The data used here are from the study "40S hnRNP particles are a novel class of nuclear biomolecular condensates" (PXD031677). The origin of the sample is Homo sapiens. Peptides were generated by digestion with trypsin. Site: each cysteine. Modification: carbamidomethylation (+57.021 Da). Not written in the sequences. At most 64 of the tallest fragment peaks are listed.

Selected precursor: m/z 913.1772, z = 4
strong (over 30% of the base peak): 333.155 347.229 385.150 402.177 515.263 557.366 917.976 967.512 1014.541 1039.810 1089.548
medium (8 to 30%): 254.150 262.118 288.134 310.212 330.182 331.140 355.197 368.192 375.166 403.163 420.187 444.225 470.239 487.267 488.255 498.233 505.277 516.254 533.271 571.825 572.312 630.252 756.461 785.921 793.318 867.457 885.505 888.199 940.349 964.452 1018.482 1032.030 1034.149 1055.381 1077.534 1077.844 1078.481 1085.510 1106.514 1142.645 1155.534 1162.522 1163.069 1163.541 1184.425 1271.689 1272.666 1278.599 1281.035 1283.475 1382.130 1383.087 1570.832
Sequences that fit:
1. ANFSLPEKCDYM(ox)DEVTYGELEKEEAQPIVTK, probability 99%
PTMs: oxidation on M12; Monoisotopic mass: 3648.6851 Da; Error: -1.5 ppm; Intensity explained: 67%; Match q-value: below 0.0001; Protein match: Heterogeneous nuclear ribonucleoprotein U-like protein 2 (HNRNPUL2, Q1KMD3); Taxon: Homo sapiens; Stretches of unproven order: A1-N2, P6-E7, C9-D10, E19-L20, A25-Q26, P27-I28, V29-K31
Peaks accounted for: 262.12 int(NF), 310.21 int(PIV), 333.16 b3, 347.23 y3, 355.20 int(PEK), 402.18 b4-H2O, 403.16 b4-NH3, 420.19 b4, 505.28 y13³⁺, 515.26 b5-H2O, 516.25 b5-NH3, 533.27 b5, 557.37 y5, 571.83 y10²⁺, 630.25 int(PEKCD), 756.46 y7, 785.92 y14²⁺, 793.32 int(PEKCDY), 867.46 y15²⁺, 885.51 y8, 917.98 y16²⁺, 964.45 y24³⁺, 967.51 y17²⁺, 1014.54 y9, 1032.03 y18²⁺, 1039.81 y26³⁺, 1089.55 y19²⁺, 1106.51 y28³⁺, 1142.65 y10, 1155.53 y29³⁺, 1162.52 b10, 1163.07 y20²⁺, 1271.69 y11, 1382.13 y23²⁺, 1383.09 b23²⁺, 1570.83 y14